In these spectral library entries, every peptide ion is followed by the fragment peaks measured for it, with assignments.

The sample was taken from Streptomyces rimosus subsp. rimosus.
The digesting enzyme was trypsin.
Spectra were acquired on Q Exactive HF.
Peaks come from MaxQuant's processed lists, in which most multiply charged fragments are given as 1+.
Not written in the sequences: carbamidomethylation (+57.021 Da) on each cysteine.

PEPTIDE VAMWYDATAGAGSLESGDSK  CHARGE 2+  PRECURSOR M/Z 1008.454
- 2451.162; 73
- 2282.087; 57
- 2015.076; 999
- 1846.853; 62
- 1746.912; 164
- 1714.778; 85
- 1528.683; 376 y(16)
- 1370.730; 110
- 1365.618; 359 y(15)
- 1348.673; 59
- 1257.646; 82
- 1250.595; 245 y(14)
- 1179.554; 294 y(13)
- 1142.594; 96
- 1078.507; 353 y(12)
- 950.447; 102 y(10)
- 944.448; 99
- 879.408; 328 y(9)
- 822.388; 69 y(8)
- 753.383; 69
- 735.355; 101 y(7)
- 623.287; 62
- 622.271; 120 y(6)
- 493.228; 303 y(5)
- 488.235; 114 b(4)
- 460.241; 91 a(4)
- 389.167; 65 y(4)-NH3
- 385.247; 83
- 325.188; 58
- 322.156; 62
- 318.129; 164 int(MW)
- 314.209; 121
- 302.154; 184 b(3)
- 290.132; 134 int(MW-CO)
- 257.133; 115
- 234.146; 108 y(2)
- 201.124; 91 int(SL)
- 175.120; 124
- 171.113; 159 b(2)
- 159.092; 353 Imm-W
P(correct): 99%

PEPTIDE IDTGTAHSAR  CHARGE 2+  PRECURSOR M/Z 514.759
- 1010.500; 35
- 915.429; 176 y(9)
- 897.420; 45 y(9)-H2O
- 800.403; 243 y(8)
- 782.391; 68 y(8)-H2O
- 699.354; 143 y(7)
- 642.336; 42 y(6)
- 633.305; 35
- 586.317; 19
- 541.286; 59 y(5)
- 470.248; 76 y(4)
- 444.244; 24
- 415.146; 50
- 341.179; 16 y(7)-H2O(2+)
- 333.189; 45 y(3)
- 326.136; 25
- 315.204; 391
- 297.193; 16
- 286.106; 19
- 272.172; 92
- 272.126; 51
- 244.166; 999
- 229.118; 83 b(2)
- 226.155; 121
- 201.123; 52 a(2)
- 201.088; 104
- 183.113; 23
- 175.119; 44 y(1)
- 173.092; 20
- 169.098; 29
- 147.113; 83
- 130.087; 19
- 129.103; 97
- 110.072; 106 Imm-H
- 101.108; 20
- 101.071; 20
- 86.097; 337 Imm-L/I
- 84.082; 95
- 84.045; 17
- 74.061; 33 Imm-T
P(correct): 99%

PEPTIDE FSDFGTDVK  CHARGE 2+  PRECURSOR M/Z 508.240
- 1101.568; 85
- 901.478; 100
- 868.406; 117 y(8)
- 786.452; 125
- 782.396; 64
- 781.376; 79 y(7)
- 729.390; 69
- 705.371; 110
- 666.347; 87 y(6)
- 657.407; 132
- 544.322; 306
- 519.280; 66 y(5)
- 473.288; 97
- 360.202; 83
- 358.162; 122
- 312.184; 62
- 263.103; 91
- 246.184; 148 y(2)
- 235.108; 119 b(2)
- 229.119; 194
- 207.113; 224 a(2)
- 201.124; 120
- 197.129; 63
- 183.114; 74
- 175.120; 201
- 169.134; 103
- 162.092; 61
- 159.093; 69
- 147.113; 187 y(1)
- 141.103; 59
- 136.076; 127
- 130.087; 67 y(1)-NH3
- 129.103; 157 y(1)-H2O
- 120.081; 999 Imm-F
- 110.072; 254
- 102.056; 70
- 101.072; 56
- 86.097; 739
- 84.082; 113 Imm-K-NH3
- 72.082; 378 Imm-V
P(correct): 99%

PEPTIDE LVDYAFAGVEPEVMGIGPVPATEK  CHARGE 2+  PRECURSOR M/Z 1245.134
- 1927.993; 147 y(19)
- 1881.966; 60
- 1810.000; 156
- 1780.919; 320 y(18)
- 1709.881; 556 y(17)
- 1652.853; 127 y(16)
- 1553.791; 474 y(15)
- 1535.781; 159 y(15)-H2O
- 1514.810; 129
- 1424.748; 999 y(14)
- 1236.613; 70 parent-NH3(2+)
- 1198.652; 91 y(12)
- 1099.583; 225 y(11)
- 968.544; 329 y(10)
- 911.524; 68 y(9)
- 880.462; 122
- 837.416; 125 b(8)
- 798.438; 798 y(8)
- 792.405; 59
- 780.407; 99
- 741.417; 131 y(7)
- 738.350; 87
- 724.329; 95
- 709.355; 104 b(6)
- 681.330; 109
- 627.321; 90 int(PEVMGI)
- 625.262; 79
- 610.289; 95
- 568.240; 143
- 562.287; 114 b(5)
- 545.295; 913 y(5)
- 527.286; 123 y(5)-H2O
- 497.204; 101 int(DYAF)
- 463.209; 73
- 449.202; 68 int(VDYA)
- 382.177; 68 int(YAF)
- 377.204; 92 y(3)
- 350.135; 233 int(DYA)
- 328.187; 179 b(3)
- 279.098; 60 int(DY)
P(correct): 99%

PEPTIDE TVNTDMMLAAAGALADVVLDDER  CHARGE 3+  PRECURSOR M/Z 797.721
- 1414.712; 83 y(14)
- 1343.684; 85 y(13)
- 1272.645; 325 y(12)
- 1215.632; 114 y(11)
- 1176.551; 66
- 1176.540; 192 b(12)
- 1144.585; 386 y(10)
- 1119.519; 203 b(11)
- 1048.481; 386 b(10)
- 1031.500; 999 y(9)
- 1030.464; 97 b(10)-H2O
- 1013.480; 62
- 977.443; 445 b(9)
- 960.462; 879 y(8)
- 959.427; 127 b(9)-H2O
- 942.429; 83
- 906.403; 350 b(8)
- 888.391; 138 b(8)-H2O
- 848.360; 57
- 845.439; 455 y(7)
- 793.324; 101 b(7)
- 777.321; 55
- 775.306; 107 b(7)-H2O
- 746.370; 692 y(6)
- 662.283; 50 b(6)
- 647.301; 453 y(5)
- 644.268; 67 b(6)-H2O
- 534.216; 276 y(4)
- 419.190; 233 y(3)
- 315.168; 57 b(3)
- 304.162; 613 y(2)
- 300.156; 78 int(LAD)
- 286.137; 90
- 242.150; 66 int(GAL)
- 216.098; 71 int(NT)
- 201.124; 238 b(2)
- 200.103; 83 int(AAG)
- 185.129; 77 int(LA)
- 175.119; 168 y(1)
- 173.129; 445 a(2)
P(correct): 99%